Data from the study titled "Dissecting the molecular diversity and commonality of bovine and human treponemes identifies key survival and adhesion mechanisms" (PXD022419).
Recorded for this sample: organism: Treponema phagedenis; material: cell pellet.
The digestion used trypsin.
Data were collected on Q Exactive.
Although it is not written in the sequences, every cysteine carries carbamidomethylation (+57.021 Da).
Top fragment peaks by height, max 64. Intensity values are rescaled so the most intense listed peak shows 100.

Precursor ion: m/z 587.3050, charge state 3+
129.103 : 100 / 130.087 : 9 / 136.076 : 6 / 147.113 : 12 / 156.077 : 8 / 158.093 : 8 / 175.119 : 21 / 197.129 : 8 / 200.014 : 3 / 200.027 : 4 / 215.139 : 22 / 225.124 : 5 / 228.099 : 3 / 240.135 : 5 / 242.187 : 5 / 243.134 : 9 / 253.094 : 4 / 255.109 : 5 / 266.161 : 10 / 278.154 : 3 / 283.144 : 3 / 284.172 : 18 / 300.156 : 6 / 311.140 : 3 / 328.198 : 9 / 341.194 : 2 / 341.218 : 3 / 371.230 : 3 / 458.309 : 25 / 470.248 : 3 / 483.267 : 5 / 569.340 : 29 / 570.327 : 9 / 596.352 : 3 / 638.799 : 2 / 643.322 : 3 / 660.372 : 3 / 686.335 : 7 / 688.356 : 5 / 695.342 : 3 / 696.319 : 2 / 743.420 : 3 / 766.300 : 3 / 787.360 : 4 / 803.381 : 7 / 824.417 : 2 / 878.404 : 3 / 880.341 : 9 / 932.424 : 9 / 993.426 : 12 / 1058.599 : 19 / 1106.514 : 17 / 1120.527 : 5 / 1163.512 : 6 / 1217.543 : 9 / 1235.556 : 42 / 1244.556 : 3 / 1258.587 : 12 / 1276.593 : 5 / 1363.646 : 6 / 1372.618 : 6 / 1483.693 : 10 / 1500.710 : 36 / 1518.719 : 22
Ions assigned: y1 +K (147.113), y2 +H (284.172), y9 (1163.512), y10 +L (1276.593), y10^2 (638.799), y11^2 +L (695.342), y12 +E (1518.719), b2 +IK (242.187), b3 +E (371.230), y1-H2O (129.103), y1-NH3 (130.087), y2-H2O (266.161), y10-H2O (1258.587), y11-H2O^2 (686.335), y12-H2O (1500.710), LLN internal (341.218), imm(Y) (136.076)
Sequence: IKELLNTYRDDDHK
Certainty: probable
Molecular formula: C76H122N22O26; Theoretical neutral mass: 1758.8901 Da; Mass error: +1.8 ppm; Cleavages seen: 6 of 13; From protein: Lysine--tRNA ligase (lysS, A0AAE6IV12); Residues: 158-171; Measured neutral mass: 1758.893 Da
Probably mixed in: GSTANFLAAHGK/2 at m/z 587.31, with y3 (341.194), y5 (483.267), y6 (596.352), y7 (743.420)